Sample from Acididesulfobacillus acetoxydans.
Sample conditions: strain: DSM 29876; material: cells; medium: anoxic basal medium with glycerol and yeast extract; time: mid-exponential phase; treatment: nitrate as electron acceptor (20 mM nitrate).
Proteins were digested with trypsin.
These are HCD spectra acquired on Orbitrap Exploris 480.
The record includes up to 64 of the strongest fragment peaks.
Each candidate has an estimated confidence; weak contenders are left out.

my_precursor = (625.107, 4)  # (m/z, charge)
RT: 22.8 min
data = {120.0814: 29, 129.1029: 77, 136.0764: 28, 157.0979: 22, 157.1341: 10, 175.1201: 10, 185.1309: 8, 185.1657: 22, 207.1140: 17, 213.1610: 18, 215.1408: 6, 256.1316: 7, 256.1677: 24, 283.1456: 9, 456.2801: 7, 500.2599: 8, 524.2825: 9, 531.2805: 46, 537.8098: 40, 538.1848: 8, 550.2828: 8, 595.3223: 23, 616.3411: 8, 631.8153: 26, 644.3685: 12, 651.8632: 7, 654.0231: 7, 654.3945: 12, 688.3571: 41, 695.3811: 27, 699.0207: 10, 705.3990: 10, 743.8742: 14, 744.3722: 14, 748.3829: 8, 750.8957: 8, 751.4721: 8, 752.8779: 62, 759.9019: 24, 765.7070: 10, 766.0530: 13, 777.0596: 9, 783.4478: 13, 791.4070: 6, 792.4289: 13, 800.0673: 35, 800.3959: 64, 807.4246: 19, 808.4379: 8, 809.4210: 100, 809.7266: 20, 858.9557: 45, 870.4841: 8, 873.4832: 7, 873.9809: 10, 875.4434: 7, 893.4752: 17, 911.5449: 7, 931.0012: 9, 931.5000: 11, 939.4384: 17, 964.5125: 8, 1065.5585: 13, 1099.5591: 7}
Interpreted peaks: 129.10 (y1-H2O) | 136.08 (imm(Y)) | 185.17 (a2) | 213.16 (b2) | 524.28 (y10-NH3 2+) | 531.28 (y5) | 644.37 (y6) | 751.47 (b7) | 807.42 (y7) | 873.98 (y16 2+) | 931.50 (y17 2+)
Interpretation: VLVKPVDPVEKTQSGIYLPDTAK (weak)
Neutral mass: 2496.399 Da
Likely also present: GVVLELYNDKELSHTR, charge 3, m/z 625.00; its peaks: 157.10 (b2) | 175.12 (y1) | 256.17 (b3) | 500.26 (y4) | 870.48 (y7) | 1099.56 (y9)